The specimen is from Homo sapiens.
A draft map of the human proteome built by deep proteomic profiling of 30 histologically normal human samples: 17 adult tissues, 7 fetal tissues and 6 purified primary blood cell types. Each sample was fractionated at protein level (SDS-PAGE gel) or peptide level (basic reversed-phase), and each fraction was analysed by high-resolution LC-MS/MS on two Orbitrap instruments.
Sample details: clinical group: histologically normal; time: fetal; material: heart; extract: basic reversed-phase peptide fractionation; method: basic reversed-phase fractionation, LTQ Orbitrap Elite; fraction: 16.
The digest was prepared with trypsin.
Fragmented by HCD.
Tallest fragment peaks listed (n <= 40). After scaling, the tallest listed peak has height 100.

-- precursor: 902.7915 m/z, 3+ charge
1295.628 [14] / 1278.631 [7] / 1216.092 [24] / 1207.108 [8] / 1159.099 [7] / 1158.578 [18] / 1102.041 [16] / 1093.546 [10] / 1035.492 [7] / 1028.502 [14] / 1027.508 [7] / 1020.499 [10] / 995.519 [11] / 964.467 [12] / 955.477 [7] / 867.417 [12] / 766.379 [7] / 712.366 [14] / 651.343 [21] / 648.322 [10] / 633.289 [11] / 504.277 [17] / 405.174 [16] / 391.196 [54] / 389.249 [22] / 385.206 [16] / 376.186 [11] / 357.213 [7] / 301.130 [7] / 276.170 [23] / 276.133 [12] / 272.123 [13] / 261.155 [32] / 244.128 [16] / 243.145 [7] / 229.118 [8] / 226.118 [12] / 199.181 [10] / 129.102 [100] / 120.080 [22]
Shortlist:
1. FKDIFQEIFDKHYKTDFDKNK (confidence 99%)
Theoretical neutral mass: 2705.3490 Da | Precursor error: +1.4 ppm | Explained intensity: 85% | Bonds covered: 15 of 20 | Residues the ladder does not order: F1-K2, E7-D10, N20-K21
Annotation:
1295.628 [14] <y10> / 1278.631 [7] <?> / 1216.092 [24] <y19^2> / 1207.108 [8] <y19-H2O^2> / 1159.099 [7] <?> / 1158.578 [18] <y9> / 1102.041 [16] <b17^2> / 1093.546 [10] <b17-NH3^2> / 1035.492 [7] <?> / 1028.502 [14] <b16^2> / 1027.508 [7] <?> / 1020.499 [10] <?> / 995.519 [11] <y8> / 964.467 [12] <y15^2> / 955.477 [7] <y15-H2O^2> / 867.417 [12] <y7> / 766.379 [7] <y6> / 712.366 [14] <y11^2> / 651.343 [21] <b5> / 648.322 [10] <y10^2> / 633.289 [11] <?> / 504.277 [17] <b4> / 405.174 [16] <internal FQE> / 391.196 [54] <b3> / 389.249 [22] <y3> / 385.206 [16] <?> / 376.186 [11] <internal DIF> / 357.213 [7] <internal KDI> / 301.130 [7] <internal HY> / 276.170 [23] <b2> / 276.133 [12] <internal FQ> / 272.123 [13] <?> / 261.155 [32] <y2> / 244.128 [16] <y2-NH3> / 243.145 [7] <y2-H2O> / 229.118 [8] <internal DI> / 226.118 [12] <?> / 199.181 [10] <?> / 129.102 [100] <y1-H2O> / 120.080 [22] <F immonium>